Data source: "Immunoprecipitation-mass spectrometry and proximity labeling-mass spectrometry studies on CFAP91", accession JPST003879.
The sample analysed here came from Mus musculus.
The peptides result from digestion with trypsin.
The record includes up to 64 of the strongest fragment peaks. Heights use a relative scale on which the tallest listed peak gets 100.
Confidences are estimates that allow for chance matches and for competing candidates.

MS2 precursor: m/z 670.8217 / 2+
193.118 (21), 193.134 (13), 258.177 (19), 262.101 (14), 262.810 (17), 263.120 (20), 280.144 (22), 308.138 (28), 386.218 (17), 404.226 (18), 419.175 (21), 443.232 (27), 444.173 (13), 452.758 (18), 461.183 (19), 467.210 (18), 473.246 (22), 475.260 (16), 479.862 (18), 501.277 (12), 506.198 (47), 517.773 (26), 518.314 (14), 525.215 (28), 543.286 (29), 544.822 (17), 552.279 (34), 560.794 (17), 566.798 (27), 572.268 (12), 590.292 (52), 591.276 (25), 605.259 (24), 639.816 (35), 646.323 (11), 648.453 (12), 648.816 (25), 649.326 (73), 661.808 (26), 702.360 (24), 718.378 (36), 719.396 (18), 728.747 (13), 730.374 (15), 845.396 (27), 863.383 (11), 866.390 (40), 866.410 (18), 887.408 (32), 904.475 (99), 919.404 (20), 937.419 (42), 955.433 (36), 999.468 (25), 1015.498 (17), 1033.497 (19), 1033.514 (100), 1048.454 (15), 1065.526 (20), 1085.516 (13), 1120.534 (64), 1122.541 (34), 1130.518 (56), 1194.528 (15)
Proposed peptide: [Carbamidomethyl]-YSESVKDAQEK (confidence 85%)
Molecular formula: C56H89N15O23; Calculated monoisotopic mass: 1339.6256 Da; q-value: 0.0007; From protein: Tropomyosin beta chain (Tpm2, P58774); Location: 60-70; Residues whose order the peaks leave open: S4-V5, K6-D7, Q9-E10
Labelled peaks:
444.173,internal DAQE
475.260,y4
506.198,b4-18
572.268,y5-18
605.259,b5-18
661.808,p-18^2+
718.378,y6
866.390,b7
904.475,y8
919.404,b8-18
937.419,b8
1015.498,y9-18
1033.514,y9
1048.454,b9-17
1120.534,y10
1194.528,b10